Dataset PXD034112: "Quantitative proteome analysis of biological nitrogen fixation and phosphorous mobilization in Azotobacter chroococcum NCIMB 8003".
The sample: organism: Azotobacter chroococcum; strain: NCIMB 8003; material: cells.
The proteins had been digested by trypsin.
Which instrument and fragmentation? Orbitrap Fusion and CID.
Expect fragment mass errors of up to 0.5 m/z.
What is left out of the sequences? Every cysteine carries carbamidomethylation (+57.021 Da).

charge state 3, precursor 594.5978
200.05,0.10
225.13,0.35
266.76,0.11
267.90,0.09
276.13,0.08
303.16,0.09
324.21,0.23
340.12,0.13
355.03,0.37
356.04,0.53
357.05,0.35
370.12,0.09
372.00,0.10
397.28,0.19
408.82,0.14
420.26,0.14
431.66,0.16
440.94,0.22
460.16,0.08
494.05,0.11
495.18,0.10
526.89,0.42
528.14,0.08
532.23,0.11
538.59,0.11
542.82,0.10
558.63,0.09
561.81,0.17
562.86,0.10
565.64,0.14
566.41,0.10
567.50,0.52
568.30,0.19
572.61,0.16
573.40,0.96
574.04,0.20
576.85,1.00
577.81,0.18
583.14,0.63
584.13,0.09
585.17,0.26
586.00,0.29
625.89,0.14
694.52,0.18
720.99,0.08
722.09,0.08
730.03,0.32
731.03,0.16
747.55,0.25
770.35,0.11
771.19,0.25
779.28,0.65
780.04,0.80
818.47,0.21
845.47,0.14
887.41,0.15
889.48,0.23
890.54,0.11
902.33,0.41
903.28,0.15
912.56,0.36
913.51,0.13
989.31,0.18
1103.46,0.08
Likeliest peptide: SHVAHM[Oxidation]NSGDFYGSEK
Confidence: secure, 99%
Close rivals: nothing close
Monoisotopic mass: 1780.7475 Da | Bonds covered: 13 of 15 | Order not shown by the fragments: S1-H2, G13-S14
Peak annotations:
y2 276.13
y4 420.26
y5 583.14
y7 845.47
y8 902.33
y9 989.31
y10 1103.46
y11 2+ 625.89
y12 2+ 694.52
y13 2+ 730.03
y14 2+ 779.28
b2 225.13
b3 324.21
b5 532.23
b5 2+ 266.76
b6 2+ 340.12
b7 2+ 397.28
b8 2+ 440.94
b10 2+ 526.89
b15 2+ 818.47
y5 isotope 584.13
y8 isotope 903.28